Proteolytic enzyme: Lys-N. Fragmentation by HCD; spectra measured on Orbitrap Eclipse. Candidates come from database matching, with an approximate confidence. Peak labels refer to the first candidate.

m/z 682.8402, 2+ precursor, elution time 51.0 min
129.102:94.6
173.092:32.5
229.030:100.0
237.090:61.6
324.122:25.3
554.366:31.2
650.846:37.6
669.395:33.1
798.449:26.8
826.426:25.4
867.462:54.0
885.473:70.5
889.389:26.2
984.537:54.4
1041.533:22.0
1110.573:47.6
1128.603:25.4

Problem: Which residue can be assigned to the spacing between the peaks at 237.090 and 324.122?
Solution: The gap amounts to 87.032; the matching residue is serine (S) at residue mass 87.032.

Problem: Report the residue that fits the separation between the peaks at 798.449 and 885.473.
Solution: Spacing 87.024 -> serine (S), residue mass 87.032.

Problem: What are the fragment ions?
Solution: 237.090 -> y2+ +M[Oxidation]A; 324.122 -> y3+ +S; 554.366 -> b6+; 669.395 -> b7+ +D; 798.449 -> b8+ +E; 885.473 -> b9+ +S; 984.537 -> b10+ +V; 1128.603 -> b12+ +GS; 173.092 -> y2-CH4SO+; 889.389 -> y10-CH4SO+; 867.462 -> b9-H2O+; 1110.573 -> b12-H2O+; 650.846 -> prec-CH4SO++

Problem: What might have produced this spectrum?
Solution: KGILAADESVGSM[Oxidation]A
Assignment confidence: near certain